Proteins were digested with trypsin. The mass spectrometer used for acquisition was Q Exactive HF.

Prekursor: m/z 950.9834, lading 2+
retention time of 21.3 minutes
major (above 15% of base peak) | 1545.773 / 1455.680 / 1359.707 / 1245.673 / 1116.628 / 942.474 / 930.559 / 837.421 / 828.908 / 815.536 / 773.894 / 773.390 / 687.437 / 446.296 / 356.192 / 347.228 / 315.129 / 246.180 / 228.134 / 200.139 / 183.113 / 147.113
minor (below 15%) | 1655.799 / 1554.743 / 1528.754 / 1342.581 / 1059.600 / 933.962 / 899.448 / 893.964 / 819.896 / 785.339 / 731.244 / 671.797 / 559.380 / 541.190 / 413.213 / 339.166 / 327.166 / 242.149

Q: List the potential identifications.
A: NLQGENEGEDKGAIVTVK
Confidence in the match: 99%

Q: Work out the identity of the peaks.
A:
  147.113 y1
  246.180 y2
  347.228 y3
  446.296 y4
  559.380 y5
  687.437 y7
  815.536 y8
  930.559 y9
  1059.600 y10
  1116.628 y11
  1245.673 y12
  1359.707 y13
  1545.773 y15
  773.390 y15^2
  837.421 y16^2
  893.964 y17^2
  228.134 b2
  356.192 b3
  413.213 b4
  785.339 b7
  1342.581 b13
  671.797 b13^2
  1455.680 b14
  1554.743 b15
  1655.799 b16
  1528.754 y15-NH3
  828.908 y16-NH3^2
  339.166 b3-NH3
  200.139 a2
  942.474 prec-NH3^2
  242.149 internal LQ
  315.129 internal QGE
  773.894 y15^2+i

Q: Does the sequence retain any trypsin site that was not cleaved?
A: It contains 1, located after K11.

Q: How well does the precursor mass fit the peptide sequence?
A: Against the calculated m/z of 950.9842, the error is -0.8 ppm.

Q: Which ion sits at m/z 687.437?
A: The identity of the m/z 687.437 peak is y7: the last 7 residues (GAIVTVK), charge 1+.

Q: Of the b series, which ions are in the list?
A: b2, b3, b4, b7, b13, b14, b15 and b16.